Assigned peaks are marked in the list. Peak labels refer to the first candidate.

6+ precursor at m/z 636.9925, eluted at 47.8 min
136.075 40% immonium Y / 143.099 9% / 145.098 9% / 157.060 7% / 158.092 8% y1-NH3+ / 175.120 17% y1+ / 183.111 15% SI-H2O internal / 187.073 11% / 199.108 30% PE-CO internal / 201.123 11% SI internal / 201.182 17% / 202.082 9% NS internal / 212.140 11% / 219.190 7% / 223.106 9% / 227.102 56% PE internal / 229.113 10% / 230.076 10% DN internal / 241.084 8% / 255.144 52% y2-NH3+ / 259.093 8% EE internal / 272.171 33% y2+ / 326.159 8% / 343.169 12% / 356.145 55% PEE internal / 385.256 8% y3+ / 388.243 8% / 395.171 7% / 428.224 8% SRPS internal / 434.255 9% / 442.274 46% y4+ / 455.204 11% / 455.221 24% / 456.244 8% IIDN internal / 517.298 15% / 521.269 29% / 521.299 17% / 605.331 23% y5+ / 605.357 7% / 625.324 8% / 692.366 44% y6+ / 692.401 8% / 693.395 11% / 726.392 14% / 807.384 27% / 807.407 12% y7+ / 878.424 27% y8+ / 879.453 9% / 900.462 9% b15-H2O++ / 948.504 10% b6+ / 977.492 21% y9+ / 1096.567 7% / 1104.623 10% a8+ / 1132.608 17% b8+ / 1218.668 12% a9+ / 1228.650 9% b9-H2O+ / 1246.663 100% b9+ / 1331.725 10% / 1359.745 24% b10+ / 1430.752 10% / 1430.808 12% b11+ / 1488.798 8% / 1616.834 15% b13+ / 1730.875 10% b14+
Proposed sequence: (itraq8)-TDSRPSIANLAGENSIIDNLPEEVVAN(deam)SYGLPR - confident
Chemical formula: C157[13C]7H266N45[15N]O58
Theoretical neutral mass: 3815.9484 Da
Intensity explained: 68%
Backbone bonds with an ion: 16 of 32
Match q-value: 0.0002
Neutral mass: 3815.911 Da

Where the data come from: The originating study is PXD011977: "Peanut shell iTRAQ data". Species sampled: Arachis hypogaea. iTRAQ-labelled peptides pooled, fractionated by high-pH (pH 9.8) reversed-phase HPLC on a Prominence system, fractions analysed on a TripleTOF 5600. Recorded for this sample: run type: fraction series; material: shell; extract: high-pH reversed-phase peptide fraction; itraq channels: mixed treatment conditions. Cleavage enzyme: trypsin. For these measurements the instrument was TripleTOF 5600.